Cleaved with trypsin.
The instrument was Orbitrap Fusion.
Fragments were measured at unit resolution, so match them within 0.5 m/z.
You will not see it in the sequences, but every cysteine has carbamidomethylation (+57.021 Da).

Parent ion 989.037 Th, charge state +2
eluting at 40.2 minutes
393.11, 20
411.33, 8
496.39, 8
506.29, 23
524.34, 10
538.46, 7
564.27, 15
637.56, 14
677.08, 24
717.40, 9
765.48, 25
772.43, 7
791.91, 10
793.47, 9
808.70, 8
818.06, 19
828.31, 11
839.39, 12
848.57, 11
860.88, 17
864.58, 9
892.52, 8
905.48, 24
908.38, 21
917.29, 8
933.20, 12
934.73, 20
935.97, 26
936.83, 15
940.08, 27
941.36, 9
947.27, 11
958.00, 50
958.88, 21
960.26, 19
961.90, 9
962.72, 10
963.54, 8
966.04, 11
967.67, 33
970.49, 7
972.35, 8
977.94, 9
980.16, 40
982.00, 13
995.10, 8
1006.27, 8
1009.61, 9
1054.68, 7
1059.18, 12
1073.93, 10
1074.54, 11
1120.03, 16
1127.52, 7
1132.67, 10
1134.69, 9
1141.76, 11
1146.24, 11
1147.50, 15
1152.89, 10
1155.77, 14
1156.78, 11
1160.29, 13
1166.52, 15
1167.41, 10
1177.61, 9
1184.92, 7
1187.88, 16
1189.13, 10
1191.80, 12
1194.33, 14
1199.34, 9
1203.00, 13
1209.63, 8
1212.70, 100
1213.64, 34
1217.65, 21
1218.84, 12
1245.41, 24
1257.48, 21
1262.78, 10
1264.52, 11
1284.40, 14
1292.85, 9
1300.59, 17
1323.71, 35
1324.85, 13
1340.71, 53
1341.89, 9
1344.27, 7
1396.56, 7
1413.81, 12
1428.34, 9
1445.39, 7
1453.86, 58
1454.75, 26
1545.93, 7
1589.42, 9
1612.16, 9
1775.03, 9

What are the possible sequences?
  IPLTVIQGYSDILSSWGK (prob. 99%)

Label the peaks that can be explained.
a5 496.39
b5-H2O 506.29
b5 524.34
y5 564.27
b6 637.56
b7 765.48
y7-H2O 772.43
y8 905.48
b9-H2O 967.67
p-H2O(2+) 980.16
b10-H2O 1054.68
y10 1155.77
y10 13C 1156.78
y11 1212.70
y11 13C 1213.64
b12 1300.59
y12-NH3 1323.71
y12-NH3 13C 1324.85
y12 1340.71
y12 13C 1341.89
b13 1413.81
y13 1453.86
y13 13C 1454.75

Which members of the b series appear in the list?
b5, b6, b7, b12 and b13.

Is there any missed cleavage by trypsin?
It has none.

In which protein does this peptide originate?
histidine kinase (B2M23_15570, A0AAC9QWD0), residues 284 to 301 (not unique: other genes encoding it, 2).